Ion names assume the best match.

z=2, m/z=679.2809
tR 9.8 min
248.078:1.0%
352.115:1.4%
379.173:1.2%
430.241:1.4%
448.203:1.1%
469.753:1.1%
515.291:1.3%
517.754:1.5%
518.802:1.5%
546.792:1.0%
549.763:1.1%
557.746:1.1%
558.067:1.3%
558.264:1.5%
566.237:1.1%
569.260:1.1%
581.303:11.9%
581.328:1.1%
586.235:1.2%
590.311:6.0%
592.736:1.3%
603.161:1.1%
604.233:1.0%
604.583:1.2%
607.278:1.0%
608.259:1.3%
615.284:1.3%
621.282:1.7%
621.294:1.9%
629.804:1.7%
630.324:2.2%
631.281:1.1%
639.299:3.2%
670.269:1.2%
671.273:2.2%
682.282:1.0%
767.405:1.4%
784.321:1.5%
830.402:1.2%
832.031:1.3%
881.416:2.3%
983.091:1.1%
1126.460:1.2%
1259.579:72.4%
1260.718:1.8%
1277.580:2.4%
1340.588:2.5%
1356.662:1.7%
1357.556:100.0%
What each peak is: b4 at 379.173; y5-H3PO4 at 515.291; y8-H3PO4 at 881.416; y10-H3PO4(2+) at 558.264; b8-H2O at 784.321; precursor-H2O(2+) at 670.269; precursor at 1357.556
Best candidate: SGPHS(+79.97)AKGS(+79.97)LEK (prob. 0.65); alternatively S(+79.97)GPHSAKGS(+79.97)LEK (prob. 0.15); alternatively S(+79.97)GPHS(+79.97)AKGSLEK (prob. 0.05)
From protein: Cystathionine beta-synthase (CBS, P35520)
Precursor neutral mass: 1356.547 Da

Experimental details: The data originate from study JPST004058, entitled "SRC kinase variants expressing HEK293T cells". Source species: Homo sapiens. Experimental condition: strain: HEK293T; material: cell lysate; extract: TiO2 phosphopeptide enrichment. Cleaved with trypsin.